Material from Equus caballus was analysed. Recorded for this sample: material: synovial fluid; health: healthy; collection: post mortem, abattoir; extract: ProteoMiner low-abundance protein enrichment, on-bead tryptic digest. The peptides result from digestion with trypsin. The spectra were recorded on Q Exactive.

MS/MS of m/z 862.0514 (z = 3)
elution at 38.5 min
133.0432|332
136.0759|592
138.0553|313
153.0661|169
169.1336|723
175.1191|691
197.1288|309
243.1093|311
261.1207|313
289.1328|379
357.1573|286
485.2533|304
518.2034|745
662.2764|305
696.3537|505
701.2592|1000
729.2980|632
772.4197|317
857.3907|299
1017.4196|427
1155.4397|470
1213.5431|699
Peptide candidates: {"YPYTGQDC[Carbamidomethyl]STVVPVC[Carbamidomethyl]KPNPC[Carbamidomethyl]QN": "good"}
PTMs: carbamidomethylation on C8, carbamidomethylation on C15 and carbamidomethylation on C20
Molecular formula: C109H166N30O37S3
Theoretical neutral mass: 2583.1192 Da
Error: +5.1 ppm
Explained intensity: 70%
Bond coverage: 6 of 21
Source protein: Hyaluronan binding protein 2 (HABP2, F6VZ73)
Residues: 112-133
Protein's organism: Equus caballus
Observed mass: 2583.132 Da
Peptide ends: one end was not made by the enzyme
Stretches of unproven order: Y1-P2, Y3-V12, P13-V14, P17-N18, P19-N22
Peak identities: 518.2034 y4, 729.2980 y6, 857.3907 y7, 1017.4196 y8, 1213.5431 y10, 261.1207 b2, 243.1093 b2-H2O, 1155.4397 b10-H2O, 169.1336 int(VP-CO), 197.1288 int(VP), 289.1328 int(C[Carbamidomethyl]K), 357.1573 int(PVC[Carbamidomethyl]), 485.2533 int(PVC[Carbamidomethyl]K), 662.2764 int(PYTGQD), 133.0432 imm(C(cam)), 136.0759 imm(Y)